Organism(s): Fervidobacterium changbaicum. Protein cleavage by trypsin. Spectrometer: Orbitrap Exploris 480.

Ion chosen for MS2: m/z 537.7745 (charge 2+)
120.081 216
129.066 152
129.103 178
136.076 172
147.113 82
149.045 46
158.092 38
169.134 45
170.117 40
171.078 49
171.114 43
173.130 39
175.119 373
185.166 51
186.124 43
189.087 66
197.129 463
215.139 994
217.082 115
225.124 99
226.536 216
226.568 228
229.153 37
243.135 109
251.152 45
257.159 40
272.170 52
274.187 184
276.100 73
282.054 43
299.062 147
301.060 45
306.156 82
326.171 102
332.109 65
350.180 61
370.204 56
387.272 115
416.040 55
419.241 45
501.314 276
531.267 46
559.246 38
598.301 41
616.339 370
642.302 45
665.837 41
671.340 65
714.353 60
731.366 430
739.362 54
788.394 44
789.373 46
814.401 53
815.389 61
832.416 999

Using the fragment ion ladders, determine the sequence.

With a charge of 2+, the precursor at m/z 537.7745 amounts to 1073.534 Da as a neutral molecule.

Take water plus a proton (19.018) as the start and read the y series from the C-terminus:
y1 175.119: +156.101 = R
y2 274.187: +99.068 = V
y3 387.272: +113.085 = L/I
y4 501.314: +114.042 = N
y5 616.339: +115.025 = D
y6 731.366: +115.027 = D
y7 832.416: +101.050 = T
Gap between the last y ion and the whole peptide (MH+): 242.13 = a gap consistent with E + L/I, or K + N

The steps fix [242.13 Da]TDDNLVR, where a mass stands for residues that they leave open. Any L could be I.

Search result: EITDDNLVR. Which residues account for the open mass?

Gap 242.13 -> EI (242.127)
Calculated mass 1073.535 Da; observed 1073.534 Da.

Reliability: 99%
Peaks accounted for: 175.119: y1, 274.187: y2, 387.272: y3, 501.314: y4, 616.339: y5, 731.366: y6, 832.416: y7, 243.135: b2, 158.092: y1-NH3, 257.159: y2-NH3, 814.401: y7-H2O, 815.389: y7-NH3, 225.124: b2-H2O, 326.171: b3-H2O, 215.139: a2, 189.087: internal TD-CO, 217.082: internal TD, 332.109: internal TDD